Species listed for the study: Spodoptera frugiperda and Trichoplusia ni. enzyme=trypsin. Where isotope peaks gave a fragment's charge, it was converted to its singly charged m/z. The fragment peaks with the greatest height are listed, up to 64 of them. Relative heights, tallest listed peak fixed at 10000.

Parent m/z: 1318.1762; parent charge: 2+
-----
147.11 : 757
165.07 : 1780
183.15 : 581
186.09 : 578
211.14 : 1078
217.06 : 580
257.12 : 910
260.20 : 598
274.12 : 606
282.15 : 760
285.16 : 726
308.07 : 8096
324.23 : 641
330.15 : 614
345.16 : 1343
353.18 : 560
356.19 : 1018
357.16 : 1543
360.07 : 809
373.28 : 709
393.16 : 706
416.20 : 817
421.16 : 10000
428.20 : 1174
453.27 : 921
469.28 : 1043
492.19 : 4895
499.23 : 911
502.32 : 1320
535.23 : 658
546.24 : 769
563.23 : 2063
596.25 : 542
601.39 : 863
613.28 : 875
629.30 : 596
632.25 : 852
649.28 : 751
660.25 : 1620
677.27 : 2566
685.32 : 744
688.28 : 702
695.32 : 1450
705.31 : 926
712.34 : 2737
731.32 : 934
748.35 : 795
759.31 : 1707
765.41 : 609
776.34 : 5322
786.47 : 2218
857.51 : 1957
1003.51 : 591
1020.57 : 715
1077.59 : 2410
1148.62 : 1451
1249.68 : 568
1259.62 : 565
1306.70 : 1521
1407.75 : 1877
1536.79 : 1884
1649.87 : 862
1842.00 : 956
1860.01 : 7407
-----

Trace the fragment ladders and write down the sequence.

Precursor record: m/z 1318.1762 | charge 2+ | neutral mass 2634.338 Da.

Here is the y series, read from the C-terminus and starting from water plus a proton (19.018):
y1 147.11: +128.09 = K
y2 260.20: +113.09 = L/I
y3 373.28: +113.08 = L/I
y4 502.32: +129.04 = E
y5 601.39: +99.07 = V
y7 786.47: +185.08 = maybe A + N, or G + Q; order not shown
y8 857.51: +71.04 = A
y9 1020.57: +163.06 = Y
y10 1077.59: +57.02 = G
y11 1148.62: +71.03 = A
y12 1249.68: +101.06 = T
y13 1306.70: +57.02 = G
y14 1407.75: +101.05 = T
y15 1536.79: +129.04 = E
y16 1649.87: +113.08 = L/I
y18 1860.01: +210.14 = maybe L/I + P; order not shown
The whole peptide (MH+) lies 775.34 above the last y ion, matching an unassigned stretch

With a proton (1.007) as the starting point, the b ladder from the N-terminus reads:
b2 308.07: +307.06 = maybe C(+57.02) + M(+15.99); order not shown
b3 421.16: +113.09 = L/I
b4 492.19: +71.03 = A
b5 563.23: +71.04 = A
b6 677.27: +114.04 = N
b7 776.34: +99.07 = V

Partial sequence: [gap 307.06]LAANV[gap 210.14]LETGTAGYA[gap 185.08]VELLK. Mass does not tell L from I, so L stands for either.

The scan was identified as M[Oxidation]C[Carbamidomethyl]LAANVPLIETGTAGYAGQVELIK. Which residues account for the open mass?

Gap 307.06 -> M[Oxidation]C[Carbamidomethyl] (307.066)
Gap 210.14 -> PL (210.137)
Gap 185.08 -> GQ (185.080)
The whole peptide comes to 2634.340 Da, against 2634.338 measured.

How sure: 0.99
Annotated peaks: 147.11 (y1), 260.20 (y2), 373.28 (y3), 502.32 (y4), 601.39 (y5), 786.47 (y7), 857.51 (y8), 1020.57 (y9), 1077.59 (y10), 1148.62 (y11), 1249.68 (y12), 1306.70 (y13), 1407.75 (y14), 1536.79 (y15), 1649.87 (y16), 1860.01 (y18), 308.07 (b2), 421.16 (b3), 492.19 (b4), 563.23 (b5), 677.27 (b6), 776.34 (b7), 1842.00 (y18-H2O), 357.16 (b3-CH4SO), 428.20 (b4-CH4SO), 499.23 (b5-CH4SO), 613.28 (b6-CH4SO), 660.25 (b6-NH3), 712.34 (b7-CH4SO), 759.31 (b7-NH3), 393.16 (a3), 535.23 (a5), 649.28 (a6), 748.35 (a7), 183.15 (int PL-CO), 186.09 (int AN), 211.14 (int PL), 257.12 (int AAN), 274.12 (int C[Carbamidomethyl]L), 285.16 (int ANV), 324.23 (int PLI), 345.16 (int C[Carbamidomethyl]LA), 356.19 (int AANV), 416.20 (int C[Carbamidomethyl]LAA), 453.27 (int PLIE)